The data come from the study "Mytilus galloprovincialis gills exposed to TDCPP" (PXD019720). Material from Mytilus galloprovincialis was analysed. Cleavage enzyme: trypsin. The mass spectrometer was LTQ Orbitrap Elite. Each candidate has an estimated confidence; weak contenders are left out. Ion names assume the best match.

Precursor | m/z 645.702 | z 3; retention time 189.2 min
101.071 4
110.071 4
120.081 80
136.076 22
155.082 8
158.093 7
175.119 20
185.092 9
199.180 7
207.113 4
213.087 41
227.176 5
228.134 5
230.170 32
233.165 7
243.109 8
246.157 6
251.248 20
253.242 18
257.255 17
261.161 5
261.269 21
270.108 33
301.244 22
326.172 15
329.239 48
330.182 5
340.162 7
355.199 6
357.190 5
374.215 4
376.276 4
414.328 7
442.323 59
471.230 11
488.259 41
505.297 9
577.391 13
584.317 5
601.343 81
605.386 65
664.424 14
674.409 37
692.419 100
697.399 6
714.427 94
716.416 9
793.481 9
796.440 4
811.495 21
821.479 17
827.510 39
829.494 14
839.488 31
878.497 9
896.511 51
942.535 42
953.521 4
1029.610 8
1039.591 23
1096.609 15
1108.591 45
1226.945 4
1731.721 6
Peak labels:
  101.071 immonium Q
  120.081 immonium F
  136.076 immonium Y
  155.082 GP internal
  158.093 y1-NH3
  175.119 y1
  185.092 PD-CO internal
  199.180 II-CO internal
  213.087 PD internal
  227.176 II internal
  228.134 LN internal
  230.170 whole tag
  243.109 NQ internal
  246.157 y2
  270.108 GPD internal
  301.244 a1
  326.172 PDI internal
  329.239 b1
  357.190 y3-NH3
  374.215 y3
  414.328 a2
  442.323 b2
  471.230 y4-NH3
  488.259 y4
  577.391 a3
  584.317 y5-NH3
  601.343 y5
  605.386 b3
  664.424 a4
  674.409 b4-H2O
  692.419 b4
  697.399 y6-NH3
  714.427 y6
  811.495 a5
  821.479 b5-H2O
  827.510 y7
  839.488 b5
  878.497 b6-H2O
  896.511 b6
  942.535 y8
  1039.591 y9
  1096.609 y10
  1108.591 b8
Peptide candidates:
1. [+229.1629]-VIYSFGPDIILNQAR, 0.99
Modified residues: a TMT 6/10/11-plex tag on the N-terminus; Elemental formula: C87[13C]4H144N21[15N]O24; Share of listed intensity explained: 87%; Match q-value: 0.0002; Observed mass: 1934.084 Da; Order taken from the database: none